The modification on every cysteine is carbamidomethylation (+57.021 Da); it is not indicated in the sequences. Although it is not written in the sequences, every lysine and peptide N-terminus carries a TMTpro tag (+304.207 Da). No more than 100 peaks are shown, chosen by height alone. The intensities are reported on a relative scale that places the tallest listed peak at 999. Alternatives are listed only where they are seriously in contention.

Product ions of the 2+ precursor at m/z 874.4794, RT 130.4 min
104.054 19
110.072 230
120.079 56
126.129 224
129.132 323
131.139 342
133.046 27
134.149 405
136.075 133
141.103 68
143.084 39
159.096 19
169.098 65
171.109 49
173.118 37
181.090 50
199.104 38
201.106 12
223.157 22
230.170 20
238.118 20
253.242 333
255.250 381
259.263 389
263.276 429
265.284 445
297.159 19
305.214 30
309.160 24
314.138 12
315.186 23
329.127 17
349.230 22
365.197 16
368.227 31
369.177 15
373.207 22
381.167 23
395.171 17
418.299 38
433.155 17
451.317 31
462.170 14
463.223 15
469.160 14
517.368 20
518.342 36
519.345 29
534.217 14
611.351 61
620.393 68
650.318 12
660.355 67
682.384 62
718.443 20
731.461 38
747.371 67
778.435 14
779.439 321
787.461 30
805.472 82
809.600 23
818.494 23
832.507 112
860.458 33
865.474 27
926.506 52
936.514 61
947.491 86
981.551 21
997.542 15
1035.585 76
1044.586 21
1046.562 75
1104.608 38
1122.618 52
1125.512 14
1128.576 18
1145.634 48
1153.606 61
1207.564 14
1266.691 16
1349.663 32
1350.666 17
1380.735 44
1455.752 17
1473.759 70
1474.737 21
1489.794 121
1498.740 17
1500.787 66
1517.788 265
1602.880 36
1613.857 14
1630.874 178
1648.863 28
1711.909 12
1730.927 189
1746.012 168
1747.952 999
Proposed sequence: LTTPTYGDLNHLV
ID confidence: 75%
Marked peaks: 110.072: H immonium | 126.129: reporter | 129.132: reporter | 131.139: reporter | 134.149: reporter | 136.075: Y immonium | 305.214: tag ion | 368.227: y3 | 418.299: b1 | 620.393: b3 | 818.494: b5 | 865.474: precursor-H2O^2+ | 981.551: b6 | 1128.576: y10 | 1153.606: b8 | 1266.691: b9 | 1380.735: b10 | 1489.794: a11 | 1517.788: b11 | 1602.880: a12 | 1613.857: b12-NH3 | 1630.874: b12 | 1747.952: precursor

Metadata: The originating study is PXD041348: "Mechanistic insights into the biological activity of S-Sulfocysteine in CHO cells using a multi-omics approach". organism=Cricetulus griseus. Conditions of this sample: run type: fraction series; strain: CHO-K1 GS; material: cells; extract: tryptic peptides, high pH reversed-phase fraction; fraction: fraction 3. Enzyme: trypsin. The mass spectrometer was timsTOF Pro.